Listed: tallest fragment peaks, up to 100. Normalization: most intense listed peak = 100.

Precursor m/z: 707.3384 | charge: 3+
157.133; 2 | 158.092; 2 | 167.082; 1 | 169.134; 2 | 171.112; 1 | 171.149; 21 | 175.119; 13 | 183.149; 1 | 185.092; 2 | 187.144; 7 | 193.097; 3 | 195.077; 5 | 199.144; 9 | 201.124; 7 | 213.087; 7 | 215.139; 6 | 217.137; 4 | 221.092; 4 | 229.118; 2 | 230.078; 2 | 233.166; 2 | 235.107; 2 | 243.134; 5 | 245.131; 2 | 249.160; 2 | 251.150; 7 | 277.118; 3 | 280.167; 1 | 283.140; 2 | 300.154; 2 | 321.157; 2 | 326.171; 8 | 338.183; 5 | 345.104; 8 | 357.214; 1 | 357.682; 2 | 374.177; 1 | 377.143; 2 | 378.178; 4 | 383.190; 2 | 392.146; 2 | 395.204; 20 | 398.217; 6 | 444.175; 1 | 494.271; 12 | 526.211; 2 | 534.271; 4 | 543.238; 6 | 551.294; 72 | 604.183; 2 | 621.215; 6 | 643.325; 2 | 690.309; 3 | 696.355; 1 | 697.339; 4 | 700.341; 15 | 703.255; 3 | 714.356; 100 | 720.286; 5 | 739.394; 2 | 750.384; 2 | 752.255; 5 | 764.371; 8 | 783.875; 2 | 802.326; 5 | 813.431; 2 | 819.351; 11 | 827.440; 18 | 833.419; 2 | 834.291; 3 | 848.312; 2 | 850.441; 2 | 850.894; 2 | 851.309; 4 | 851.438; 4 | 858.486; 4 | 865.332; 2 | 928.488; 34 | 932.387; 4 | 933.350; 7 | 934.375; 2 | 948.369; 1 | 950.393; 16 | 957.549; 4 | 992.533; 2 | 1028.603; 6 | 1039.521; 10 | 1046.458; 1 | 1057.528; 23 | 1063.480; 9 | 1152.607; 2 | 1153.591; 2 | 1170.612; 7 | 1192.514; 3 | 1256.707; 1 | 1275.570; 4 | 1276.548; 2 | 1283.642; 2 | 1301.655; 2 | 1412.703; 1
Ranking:
  VVDNDFEMIETLYGVGYR, 99%
Monoisotopic mass: 2118.9932 Da
Bonds covered: 14 of 17
Order not fixed by the main ion series: D3-D5
Peak labels:
  714.356 y6
  551.294 y5
  928.488 y8
  1057.528 y9
  171.149 a2
  395.204 y3
  827.440 y7
  950.393 b8
  175.119 y1
  494.271 y4
  819.351 b7
  1039.521 y9-H2O
  199.144 b2
  1063.480 b9
  345.104 int(DND)
  1170.612 y10
  187.144 int(TL-CO)
  543.238 b5
  215.139 int(TL)
  243.134 int(IE)
  802.326 b7-NH3
  338.183 y2
  217.137 int(MI-CO)
  378.178 y3-NH3
  221.092 int(YG)
  534.271 y5-NH3
  932.387 b8-H2O
  1192.514 b10
  690.309 b6
  277.118 int(FE)
  193.097 int(YG-CO)
  1152.607 y10-H2O
  1301.655 y11
  392.146 int(DFE)
  357.682 y6²⁺
  158.092 y1-NH3
  1283.642 y11-H2O
  1276.548 b11-NH3
  245.131 int(MI)
  377.143 int(NDF)
  1153.591 y10-NH3
  230.078 int(DN)
  321.157 y2-NH3
  526.211 b5-NH3
  374.177 int(EMI)
  1046.458 b9-NH3
  444.175 int(VDND)

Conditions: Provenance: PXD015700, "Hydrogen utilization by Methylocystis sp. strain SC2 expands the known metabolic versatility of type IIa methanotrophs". The sample was prepared from Methylocystis hydrogenophila. Sample details: strain: SC2; material: cells. Proteolytic enzyme: trypsin. The experiment used Q Exactive as its mass spectrometer.